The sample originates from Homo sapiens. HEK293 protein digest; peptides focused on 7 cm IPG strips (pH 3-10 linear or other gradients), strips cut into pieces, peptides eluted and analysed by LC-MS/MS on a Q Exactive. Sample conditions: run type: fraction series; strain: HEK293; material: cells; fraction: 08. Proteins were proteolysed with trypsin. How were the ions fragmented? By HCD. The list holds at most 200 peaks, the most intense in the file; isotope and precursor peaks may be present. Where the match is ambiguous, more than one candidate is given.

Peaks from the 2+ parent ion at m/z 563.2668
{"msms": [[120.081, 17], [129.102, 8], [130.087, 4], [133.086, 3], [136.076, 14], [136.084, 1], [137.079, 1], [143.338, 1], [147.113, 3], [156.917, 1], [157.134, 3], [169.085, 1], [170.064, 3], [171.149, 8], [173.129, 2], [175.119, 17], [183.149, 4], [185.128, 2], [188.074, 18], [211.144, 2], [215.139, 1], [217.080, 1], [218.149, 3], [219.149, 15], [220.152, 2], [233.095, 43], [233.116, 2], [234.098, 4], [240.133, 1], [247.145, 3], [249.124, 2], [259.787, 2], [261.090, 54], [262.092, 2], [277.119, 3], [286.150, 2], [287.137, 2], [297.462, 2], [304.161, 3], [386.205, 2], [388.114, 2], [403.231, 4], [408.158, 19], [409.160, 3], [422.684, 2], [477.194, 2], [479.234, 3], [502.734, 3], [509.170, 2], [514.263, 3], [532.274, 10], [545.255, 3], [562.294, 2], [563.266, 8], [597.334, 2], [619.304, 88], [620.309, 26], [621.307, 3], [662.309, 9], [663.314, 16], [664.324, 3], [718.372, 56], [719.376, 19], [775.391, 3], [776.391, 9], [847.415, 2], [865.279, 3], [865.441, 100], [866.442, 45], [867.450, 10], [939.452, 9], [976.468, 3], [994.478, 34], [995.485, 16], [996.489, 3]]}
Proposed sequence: MEFVSEVQ[Deamidated]R (99%)
Molecular formula: C48H76N12O17S
Theoretical neutral mass: 1124.5172 Da
Backbone bonds with an ion: 8 of 8
From protein: Small ribosomal subunit protein mS26 (MRPS26, Q9BYN8)
Location: 72-80
Protein's organism: Homo sapiens
Neutral mass: 1124.519 Da
Marked peaks: 175.119 -> y1; 304.161 -> y2; 403.231 -> y3; 532.274 -> y4; 619.304 -> y5; 718.372 -> y6; 865.441 -> y7; 994.478 -> y8; 261.090 -> b2; 408.158 -> b3; 286.150 -> y2-H2O; 287.137 -> y2-NH3; 386.205 -> y3-NH3; 514.263 -> y4-H2O; 976.468 -> y8-H2O; 233.095 -> a2; 563.266 -> parent^2+; 217.080 -> internal SE; 219.149 -> internal FV-CO; 247.145 -> internal FV; 249.124 -> internal EF-CO; 277.119 -> internal EF; 120.081 -> imm F; 220.152 -> internal FV-CO isotope; 234.098 -> a2 isotope; 262.092 -> b2 isotope; 409.160 -> b3 isotope; 620.309 -> y5 isotope; 621.307 -> y5 2nd isotope; 719.376 -> y6 isotope; 866.442 -> y7 isotope; 867.450 -> y7 2nd isotope; 995.485 -> y8 isotope; 996.489 -> y8 2nd isotope